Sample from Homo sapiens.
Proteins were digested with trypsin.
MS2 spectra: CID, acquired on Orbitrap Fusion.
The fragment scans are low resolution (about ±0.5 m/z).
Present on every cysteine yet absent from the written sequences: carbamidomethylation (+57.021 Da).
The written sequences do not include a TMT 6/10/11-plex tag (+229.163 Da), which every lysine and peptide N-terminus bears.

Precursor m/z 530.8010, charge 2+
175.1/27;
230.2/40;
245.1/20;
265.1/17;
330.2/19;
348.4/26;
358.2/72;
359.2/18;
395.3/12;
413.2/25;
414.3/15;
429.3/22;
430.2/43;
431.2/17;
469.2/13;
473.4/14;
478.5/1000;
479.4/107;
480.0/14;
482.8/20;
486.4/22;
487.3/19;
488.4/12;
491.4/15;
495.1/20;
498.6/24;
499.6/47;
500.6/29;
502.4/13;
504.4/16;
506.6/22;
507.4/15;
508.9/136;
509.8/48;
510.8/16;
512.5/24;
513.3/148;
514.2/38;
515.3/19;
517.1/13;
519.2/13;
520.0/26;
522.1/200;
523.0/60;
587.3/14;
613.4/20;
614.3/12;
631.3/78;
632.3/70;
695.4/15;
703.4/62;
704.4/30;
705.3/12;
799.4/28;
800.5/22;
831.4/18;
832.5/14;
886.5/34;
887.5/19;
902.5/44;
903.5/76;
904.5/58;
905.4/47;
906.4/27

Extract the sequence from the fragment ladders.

The uncharged mass of the precursor at m/z 530.8010 (2+) is 1059.587 Da.

y fragments, read from the C-terminus, starting with one water and one proton (19.018):
y1 175.1: +156.1 = R
y 430.2: +255.1 = possibly R + V
y 703.4: +273.2 = possibly C(+57.02) + L/I, or S + W
Delta (MH+ - last y): 357.2 = Q with the terminal +229.16

The b ladder begins at 1.007 (a proton) and is read from the N-terminus:
b1 358.2: +357.2 = Q with the terminal +229.16
b2 429.3: +71.1 = A
b4 631.3: +202.0 = possibly A + M, or D + S, or T + T
b6 799.4: +168.1 = possibly A + P
b7 886.5: +87.1 = S
End of the b ladder to MH+ - H2O: 156.1 = R

Partial sequence: QA<gap 202.0><gap 168.1>SR.

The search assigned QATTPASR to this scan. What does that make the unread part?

202.0 Da is TT, whose residues add up to 202.095.
168.1 Da is PA, whose residues add up to 168.090.
Its calculated mass is 1059.588 Da, and the precursor gives 1059.587.

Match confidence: fairly confident
Fragment matches: 513.3 is b3-17, 631.3 is b4, 358.2 is b1, 703.4 is y7, 430.2 is y4, 886.5 is b7, 704.4 is y7 isotope, 799.4 is b6, 175.1 is y1, 413.2 is y4-17, 429.3 is b2, 887.5 is b7 isotope, 359.2 is b1 isotope, 431.2 is y4 isotope